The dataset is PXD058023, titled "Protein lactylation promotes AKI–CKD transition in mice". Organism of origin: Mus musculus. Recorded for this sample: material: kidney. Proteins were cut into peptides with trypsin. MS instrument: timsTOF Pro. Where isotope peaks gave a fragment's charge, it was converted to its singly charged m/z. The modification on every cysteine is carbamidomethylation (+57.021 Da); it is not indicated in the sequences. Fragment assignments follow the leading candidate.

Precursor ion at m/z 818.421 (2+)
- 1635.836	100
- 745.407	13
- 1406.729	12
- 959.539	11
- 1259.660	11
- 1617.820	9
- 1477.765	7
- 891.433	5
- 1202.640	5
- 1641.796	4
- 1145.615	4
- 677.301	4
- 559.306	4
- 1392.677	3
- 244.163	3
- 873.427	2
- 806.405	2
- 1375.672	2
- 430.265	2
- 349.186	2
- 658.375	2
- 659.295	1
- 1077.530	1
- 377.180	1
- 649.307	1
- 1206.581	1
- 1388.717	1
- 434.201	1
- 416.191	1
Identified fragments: {"244.163": "y(2)+", "349.186": "a(4)+", "377.180": "b(4)+", "416.191": "b(5)-H2O+", "430.265": "y(4)+", "434.201": "b(5)+", "559.306": "y(5)+", "649.307": "a(7)+", "658.375": "y(6)+", "659.295": "b(7)-H2O+", "677.301": "b(7)+", "745.407": "y(7)+", "873.427": "b(8)-H2O+", "891.433": "b(8)+", "959.539": "y(8)+", "1077.530": "b(10)+", "1145.615": "y(9)+", "1202.640": "y(10)+", "1206.581": "b(11)+", "1259.660": "y(11)+", "1388.717": "y(12)-H2O+", "1392.677": "b(13)+", "1406.729": "y(12)+", "1477.765": "y(13)+", "1635.836": "parent+"}
Possible sequences:
#1 GTAFGGWK[+86.0368]SVESVPK - 90%
PTMs: hydroxyisobutyrylation on K8
Formula: C75H114N18O23
Calculated monoisotopic mass: 1634.8304 Da
Share of listed intensity explained: 92%
Protein match: Alcohol dehydrogenase class-3 (Adh5, P28474)
Organism: Mus musculus
Observed mass: 1634.827 Da
Order taken from the database: G1-T2, S12-V13, P14-K15